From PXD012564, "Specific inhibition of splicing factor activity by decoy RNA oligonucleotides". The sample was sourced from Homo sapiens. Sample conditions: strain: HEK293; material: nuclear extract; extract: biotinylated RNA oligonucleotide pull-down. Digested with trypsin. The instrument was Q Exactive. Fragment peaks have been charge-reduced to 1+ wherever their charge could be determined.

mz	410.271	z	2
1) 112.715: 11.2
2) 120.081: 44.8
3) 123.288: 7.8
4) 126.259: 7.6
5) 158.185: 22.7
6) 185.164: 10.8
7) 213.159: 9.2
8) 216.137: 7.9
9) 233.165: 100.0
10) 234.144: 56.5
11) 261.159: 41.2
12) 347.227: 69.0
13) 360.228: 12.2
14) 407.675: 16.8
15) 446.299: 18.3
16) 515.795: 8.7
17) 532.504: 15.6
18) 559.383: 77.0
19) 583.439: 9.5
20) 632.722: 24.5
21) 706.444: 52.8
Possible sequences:
* IFLVISK	0.99
PTMs: none | Formula: C41H70N8O9 | Intensity explained: 80% | Bonds covered: 5 of 6 | Protein: RNA-binding protein 45 (RBM45, Q8IUH3) | Organism: Homo sapiens | Observed mass: 818.527 Da | Order not fixed by the main ion series: S6-K7
Labelled peaks:
mz,ion
120.08,imm. F
185.16,internal LV-CO
213.16,internal LV
216.14,y2-H2O
233.17,a2
234.14,y2
261.16,b2
347.23,y3
360.23,internal FLV
446.30,y4
559.38,y5
706.44,y6